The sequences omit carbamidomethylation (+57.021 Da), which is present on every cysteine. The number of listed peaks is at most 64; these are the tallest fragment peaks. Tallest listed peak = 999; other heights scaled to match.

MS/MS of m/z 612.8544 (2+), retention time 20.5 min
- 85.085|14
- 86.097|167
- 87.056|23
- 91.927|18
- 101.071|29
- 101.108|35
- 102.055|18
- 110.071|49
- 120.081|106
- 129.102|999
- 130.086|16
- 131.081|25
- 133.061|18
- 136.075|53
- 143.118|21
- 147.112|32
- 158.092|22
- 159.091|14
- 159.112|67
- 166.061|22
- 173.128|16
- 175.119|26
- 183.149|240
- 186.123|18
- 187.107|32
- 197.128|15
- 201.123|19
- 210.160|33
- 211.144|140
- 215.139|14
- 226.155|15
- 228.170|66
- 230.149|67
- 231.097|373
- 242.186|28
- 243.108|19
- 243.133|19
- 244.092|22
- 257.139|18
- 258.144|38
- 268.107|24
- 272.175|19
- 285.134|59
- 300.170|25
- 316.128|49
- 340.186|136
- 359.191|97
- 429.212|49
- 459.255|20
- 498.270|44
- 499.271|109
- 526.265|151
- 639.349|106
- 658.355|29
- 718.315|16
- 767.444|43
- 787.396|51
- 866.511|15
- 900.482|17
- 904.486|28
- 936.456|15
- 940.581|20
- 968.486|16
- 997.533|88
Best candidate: KVPLEWIKPD (firm)
PTMs: none; Monoisotopic mass: 1223.6914 Da; Precursor mass error: +2.3 ppm; Intensity explained: 41%; Bonds covered: 6 of 9; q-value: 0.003; Neutral mass: 1223.694 Da; Cleavage: one end was not made by the enzyme
Annotated peaks:
ion	m/z
y2	231.097
y3	359.191
y5	658.355
y6	787.396
y7	900.482
y8	997.533
y8++	499.271
b2	228.170
b7	866.511
b2-H2O	210.160
b2-NH3	211.144
a1	101.108
int PLE	340.186
int LEW	429.212
int PLEW	526.265
int PLEWI	639.349
int PLEWIK	767.444
imm. L/I	86.097
imm. E	102.055
imm. W	159.091

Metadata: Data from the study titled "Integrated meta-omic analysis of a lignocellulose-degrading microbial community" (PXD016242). Sample details: organism: SEM1b microbial consortium (Ruminiclostridium thermocellum, Coprothermobacter proteolyticus, Methanothermobacter thermautotrophicus and others); material: cells from culture; medium: spruce cellulose medium; time: 18 h. Proteolytic enzyme: trypsin. Instrument: Q Exactive, HCD.